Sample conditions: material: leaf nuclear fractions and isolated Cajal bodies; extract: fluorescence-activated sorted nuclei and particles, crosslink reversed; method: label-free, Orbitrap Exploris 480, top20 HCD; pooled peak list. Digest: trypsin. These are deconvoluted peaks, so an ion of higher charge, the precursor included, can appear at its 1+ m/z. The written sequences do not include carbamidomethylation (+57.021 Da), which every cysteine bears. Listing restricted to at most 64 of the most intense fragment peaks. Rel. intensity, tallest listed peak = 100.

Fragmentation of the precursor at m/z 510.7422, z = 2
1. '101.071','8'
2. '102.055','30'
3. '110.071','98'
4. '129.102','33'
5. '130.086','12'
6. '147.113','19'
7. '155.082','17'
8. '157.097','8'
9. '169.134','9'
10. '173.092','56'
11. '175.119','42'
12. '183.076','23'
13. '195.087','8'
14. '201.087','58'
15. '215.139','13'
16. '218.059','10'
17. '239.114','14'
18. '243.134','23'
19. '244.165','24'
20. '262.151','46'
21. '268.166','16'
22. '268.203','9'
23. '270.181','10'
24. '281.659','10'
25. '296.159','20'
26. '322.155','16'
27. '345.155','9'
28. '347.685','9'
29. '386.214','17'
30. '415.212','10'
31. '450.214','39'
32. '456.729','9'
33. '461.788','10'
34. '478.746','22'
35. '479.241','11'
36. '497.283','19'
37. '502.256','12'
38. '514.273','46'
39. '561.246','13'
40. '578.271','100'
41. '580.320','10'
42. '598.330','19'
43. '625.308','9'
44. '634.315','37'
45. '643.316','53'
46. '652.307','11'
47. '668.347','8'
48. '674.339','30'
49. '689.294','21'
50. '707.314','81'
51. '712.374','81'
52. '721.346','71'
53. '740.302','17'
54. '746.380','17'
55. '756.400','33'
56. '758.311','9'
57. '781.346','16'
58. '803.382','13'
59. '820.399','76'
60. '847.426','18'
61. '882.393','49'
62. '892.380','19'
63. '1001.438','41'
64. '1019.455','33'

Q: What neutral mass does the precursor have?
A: The calculation (m/z − 1.00728) × 2 returns 1019.470 Da.

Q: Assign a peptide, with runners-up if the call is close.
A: EALEQQM(ox)R
Conf.: very high, 99%

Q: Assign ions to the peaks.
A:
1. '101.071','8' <immonium Q>
2. '102.055','30' <a1>
3. '110.071','98' <n/a>
4. '129.102','33' <n/a>
5. '130.086','12' <n/a>
6. '147.113','19' <n/a>
7. '155.082','17' <n/a>
8. '157.097','8' <n/a>
9. '169.134','9' <n/a>
10. '173.092','56' <a2>
11. '175.119','42' <y1>
12. '183.076','23' <b2-H2O>
13. '195.087','8' <n/a>
14. '201.087','58' <b2>
15. '215.139','13' <n/a>
16. '218.059','10' <n/a>
17. '239.114','14' <n/a>
18. '243.134','23' <n/a>
19. '244.165','24' <n/a>
20. '262.151','46' <n/a>
21. '268.166','16' <n/a>
22. '268.203','9' <n/a>
23. '270.181','10' <n/a>
24. '281.659','10' <n/a>
25. '296.159','20' <b3-H2O>
26. '322.155','16' <y2>
27. '345.155','9' <y5-H2O²⁺>
28. '347.685','9' <n/a>
29. '386.214','17' <y3-CH4SO>
30. '415.212','10' <n/a>
31. '450.214','39' <y3>
32. '456.729','9' <n/a>
33. '461.788','10' <n/a>
34. '478.746','22' <p-CH4SO²⁺>
35. '479.241','11' <n/a>
36. '497.283','19' <n/a>
37. '502.256','12' <n/a>
38. '514.273','46' <y4-CH4SO>
39. '561.246','13' <y4-NH3>
40. '578.271','100' <y4>
41. '580.320','10' <n/a>
42. '598.330','19' <n/a>
43. '625.308','9' <n/a>
44. '634.315','37' <n/a>
45. '643.316','53' <y5-CH4SO>
46. '652.307','11' <n/a>
47. '668.347','8' <n/a>
48. '674.339','30' <n/a>
49. '689.294','21' <n/a>
50. '707.314','81' <y5>
51. '712.374','81' <n/a>
52. '721.346','71' <n/a>
53. '740.302','17' <n/a>
54. '746.380','17' <n/a>
55. '756.400','33' <y6-CH4SO>
56. '758.311','9' <n/a>
57. '781.346','16' <n/a>
58. '803.382','13' <n/a>
59. '820.399','76' <y6>
60. '847.426','18' <n/a>
61. '882.393','49' <n/a>
62. '892.380','19' <n/a>
63. '1001.438','41' <n/a>
64. '1019.455','33' <n/a>

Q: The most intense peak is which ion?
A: m/z 578.271 corresponds to y4, i.e. the last 4 residues (QQMR), charge 1+.

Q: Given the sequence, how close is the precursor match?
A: The calculated m/z comes out at 510.7426, for an error of -0.7 ppm.

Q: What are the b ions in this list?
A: b2.

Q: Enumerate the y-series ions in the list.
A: y1, y2, y3, y4, y5 and y6.